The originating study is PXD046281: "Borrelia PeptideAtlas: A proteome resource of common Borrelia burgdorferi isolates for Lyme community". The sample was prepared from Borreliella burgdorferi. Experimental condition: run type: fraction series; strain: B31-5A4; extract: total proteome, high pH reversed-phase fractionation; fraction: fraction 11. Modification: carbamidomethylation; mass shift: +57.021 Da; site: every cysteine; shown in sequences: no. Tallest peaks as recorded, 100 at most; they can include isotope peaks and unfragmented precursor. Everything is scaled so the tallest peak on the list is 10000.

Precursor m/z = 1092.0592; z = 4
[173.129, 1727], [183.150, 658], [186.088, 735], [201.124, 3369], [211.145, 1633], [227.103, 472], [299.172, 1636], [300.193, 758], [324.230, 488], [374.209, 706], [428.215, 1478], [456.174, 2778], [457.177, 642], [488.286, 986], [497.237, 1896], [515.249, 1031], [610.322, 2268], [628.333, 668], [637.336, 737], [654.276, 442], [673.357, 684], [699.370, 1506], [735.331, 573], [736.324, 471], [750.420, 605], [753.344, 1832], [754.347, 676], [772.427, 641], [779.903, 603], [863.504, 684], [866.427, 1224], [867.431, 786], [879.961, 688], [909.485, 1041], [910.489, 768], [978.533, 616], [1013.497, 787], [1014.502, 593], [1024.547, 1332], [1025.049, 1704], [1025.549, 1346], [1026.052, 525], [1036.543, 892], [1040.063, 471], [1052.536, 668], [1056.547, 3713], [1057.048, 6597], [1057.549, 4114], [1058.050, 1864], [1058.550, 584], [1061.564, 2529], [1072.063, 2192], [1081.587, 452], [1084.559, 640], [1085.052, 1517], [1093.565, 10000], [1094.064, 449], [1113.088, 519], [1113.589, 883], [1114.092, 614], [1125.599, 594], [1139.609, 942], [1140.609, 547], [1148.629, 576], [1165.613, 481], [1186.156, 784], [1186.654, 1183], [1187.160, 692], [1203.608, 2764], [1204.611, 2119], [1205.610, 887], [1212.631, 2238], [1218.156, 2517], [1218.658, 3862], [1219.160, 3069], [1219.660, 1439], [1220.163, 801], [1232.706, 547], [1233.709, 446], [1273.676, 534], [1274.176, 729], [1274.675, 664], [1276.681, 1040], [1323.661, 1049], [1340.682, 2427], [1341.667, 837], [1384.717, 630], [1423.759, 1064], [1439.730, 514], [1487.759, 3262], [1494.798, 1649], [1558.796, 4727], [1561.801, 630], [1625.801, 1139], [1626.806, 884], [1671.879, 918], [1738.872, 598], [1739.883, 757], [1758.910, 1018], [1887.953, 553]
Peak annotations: nothing assigned
Potential peptides: unidentified